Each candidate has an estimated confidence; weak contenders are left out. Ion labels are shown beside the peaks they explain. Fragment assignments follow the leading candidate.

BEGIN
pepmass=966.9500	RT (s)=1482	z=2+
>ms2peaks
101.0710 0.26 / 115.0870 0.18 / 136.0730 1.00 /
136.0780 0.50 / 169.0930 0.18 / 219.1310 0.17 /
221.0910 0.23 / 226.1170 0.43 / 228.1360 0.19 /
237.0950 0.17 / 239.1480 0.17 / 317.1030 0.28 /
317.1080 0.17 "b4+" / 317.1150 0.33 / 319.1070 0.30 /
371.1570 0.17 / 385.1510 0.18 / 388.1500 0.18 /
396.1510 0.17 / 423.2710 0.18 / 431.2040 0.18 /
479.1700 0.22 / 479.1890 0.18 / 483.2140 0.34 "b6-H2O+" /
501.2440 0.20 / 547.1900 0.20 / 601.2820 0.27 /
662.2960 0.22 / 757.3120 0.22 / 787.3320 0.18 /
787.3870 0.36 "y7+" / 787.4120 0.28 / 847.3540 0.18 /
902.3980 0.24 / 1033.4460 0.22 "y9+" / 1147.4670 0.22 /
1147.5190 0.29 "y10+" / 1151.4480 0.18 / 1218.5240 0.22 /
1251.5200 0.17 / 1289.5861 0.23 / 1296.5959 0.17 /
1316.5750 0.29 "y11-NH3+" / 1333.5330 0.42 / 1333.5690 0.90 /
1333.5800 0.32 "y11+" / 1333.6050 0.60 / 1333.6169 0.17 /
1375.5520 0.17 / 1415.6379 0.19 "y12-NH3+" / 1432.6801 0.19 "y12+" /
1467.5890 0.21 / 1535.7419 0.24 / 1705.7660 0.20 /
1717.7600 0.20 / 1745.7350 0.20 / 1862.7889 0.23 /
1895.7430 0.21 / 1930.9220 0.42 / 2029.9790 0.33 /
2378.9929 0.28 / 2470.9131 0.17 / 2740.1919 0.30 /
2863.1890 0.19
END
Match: SDGGIAVWNMDVSREEAP (90%)
PTMs: none; Elemental formula: C81H125N23O30S; Calculated monoisotopic mass: 1931.8683 Da; Species: Homo sapiens

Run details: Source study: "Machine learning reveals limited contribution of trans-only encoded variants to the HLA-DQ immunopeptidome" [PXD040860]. The specimen is from Homo sapiens. The sample: run type: fraction series; strain: IHW09061; material: HLA-homozygous B lymphoblastoid cells; medium: RPMI with 15% fetal bovine serum and sodium pyruvate; extract: HLA-DQ-bound peptides (SPVL3 antibody affinity eluate); fraction: RP-HPLC fraction 23. A protease was not used on the sample before the peptides were measured. Recorded on TripleTOF 5600.